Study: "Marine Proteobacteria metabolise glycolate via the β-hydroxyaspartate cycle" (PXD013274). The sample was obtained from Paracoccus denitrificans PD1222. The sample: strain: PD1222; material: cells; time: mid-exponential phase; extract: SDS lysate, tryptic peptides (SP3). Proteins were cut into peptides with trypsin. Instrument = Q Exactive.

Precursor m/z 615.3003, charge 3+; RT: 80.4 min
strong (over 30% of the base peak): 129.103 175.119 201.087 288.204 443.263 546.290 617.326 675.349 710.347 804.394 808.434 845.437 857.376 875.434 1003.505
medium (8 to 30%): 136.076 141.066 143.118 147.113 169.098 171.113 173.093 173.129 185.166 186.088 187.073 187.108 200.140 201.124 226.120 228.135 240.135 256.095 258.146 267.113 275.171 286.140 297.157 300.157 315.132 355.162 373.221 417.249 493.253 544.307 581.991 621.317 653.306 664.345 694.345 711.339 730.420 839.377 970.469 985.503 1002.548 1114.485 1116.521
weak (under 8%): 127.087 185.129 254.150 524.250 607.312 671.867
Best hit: VGPAADGAAMGTDLAEELR, very high
Modifications: none | Molecular formula: C76H126N22O29S | Share of listed intensity explained: 41% | Species: Paracoccus denitrificans
Peak labels:
  129.103 a2
  175.119 y1
  226.120 int(GPA)
  240.135 int(PAA)
  254.150 b3
  288.204 y2
  297.157 int(GPAA)
  300.157 int(DLA)
  315.132 int(AADG)
  355.162 int(PAAD)
  417.249 y3
  493.253 y9-H2O++
  546.290 y4
  617.326 y5
  710.347 b9
  845.437 y7
  985.503 y9-H2O
  1003.505 y9
  1114.485 b13
Probably co-isolated: EHGFSLGELAEMTPAQK, charge 3, m/z 615.63; its peaks: y1 147.113, y2 275.171, y4 443.263, y5 544.307, y6 675.349, y7 804.394, b8 857.376, y8 875.434, b9 970.469